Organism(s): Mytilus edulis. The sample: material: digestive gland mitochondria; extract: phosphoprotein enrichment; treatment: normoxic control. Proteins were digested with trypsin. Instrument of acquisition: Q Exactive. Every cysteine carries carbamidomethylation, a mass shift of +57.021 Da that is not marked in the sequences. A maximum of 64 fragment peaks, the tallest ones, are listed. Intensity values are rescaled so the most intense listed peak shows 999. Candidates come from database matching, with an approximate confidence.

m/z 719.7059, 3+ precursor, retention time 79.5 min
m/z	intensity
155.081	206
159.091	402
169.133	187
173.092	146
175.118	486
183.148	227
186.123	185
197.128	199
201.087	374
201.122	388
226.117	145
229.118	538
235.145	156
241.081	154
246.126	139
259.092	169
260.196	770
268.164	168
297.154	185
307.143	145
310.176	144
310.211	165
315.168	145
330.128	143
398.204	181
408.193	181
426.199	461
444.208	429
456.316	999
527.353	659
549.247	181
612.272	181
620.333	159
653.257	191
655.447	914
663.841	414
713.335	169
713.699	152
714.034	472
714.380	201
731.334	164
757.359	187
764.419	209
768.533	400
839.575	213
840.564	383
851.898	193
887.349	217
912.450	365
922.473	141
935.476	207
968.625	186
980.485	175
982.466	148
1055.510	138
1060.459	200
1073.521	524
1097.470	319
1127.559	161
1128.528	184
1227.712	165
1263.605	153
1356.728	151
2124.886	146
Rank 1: EGKEWTAEEEEALKAPVIK (very high)
Modifications: none; Matched intensity: 55%; Bond coverage: 12 of 18; Observed mass: 2156.096 Da; Order not shown by the fragments: E1-K3, A7-E9, P16-V17, I18-K19
Ions assigned: int TA-H2O at 155.08, imm(W) at 159.09, int PV-CO at 169.13, int TA at 173.09, int GK at 186.12, int PV at 197.13, int AE at 201.09, int EE-H2O at 241.08, int EE at 259.09, y2 at 260.20, int APV at 268.16, b3-H2O at 297.15, int PVI at 310.21, b3 at 315.17, int AEE at 330.13, b4-H2O at 426.20, b4 at 444.21, y4 at 456.32, y5 at 527.35, b5-H2O at 612.27, y6 at 655.45, b6-H2O at 713.34, prec-H2O+++ at 713.70, prec-NH3+++ at 714.03, b6 at 731.33, y14++ at 764.42, y7 at 768.53, y8 at 839.58, y9 at 968.63, b9 at 1060.46